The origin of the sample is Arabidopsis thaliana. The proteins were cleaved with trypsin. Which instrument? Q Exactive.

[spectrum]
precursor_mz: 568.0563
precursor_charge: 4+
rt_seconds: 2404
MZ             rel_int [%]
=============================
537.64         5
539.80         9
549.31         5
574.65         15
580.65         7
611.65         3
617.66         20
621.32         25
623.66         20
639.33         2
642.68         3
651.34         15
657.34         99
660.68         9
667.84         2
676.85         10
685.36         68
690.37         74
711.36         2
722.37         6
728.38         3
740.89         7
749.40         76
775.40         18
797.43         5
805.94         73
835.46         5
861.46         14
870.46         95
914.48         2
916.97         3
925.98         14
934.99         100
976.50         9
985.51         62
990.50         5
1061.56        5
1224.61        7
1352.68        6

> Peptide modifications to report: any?
No, there is none to report.

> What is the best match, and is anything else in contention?
SLVTEELKQYFRPEFLNR
Reliability: 0.99

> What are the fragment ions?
{"y12+++": 537.64, "y8++": 539.80, "y4": 549.31, "y13+++": 580.65, "y9++": 621.32, "y14+++": 623.66, "y15+++": 657.34, "y10-NH3++": 676.85, "y10++": 685.36, "y16+++": 690.37, "y11-NH3++": 740.89, "y11++": 749.40, "y6": 775.40, "y12-NH3++": 797.43, "y12++": 805.94, "y13-H2O++": 861.46, "y13++": 870.46, "y7-NH3": 914.48, "b15-NH3++": 925.98, "y14++": 934.99, "y15-H2O++": 976.50, "y15++": 985.51, "y8-NH3": 1061.56, "y9-NH3": 1224.61, "y10-NH3": 1352.68}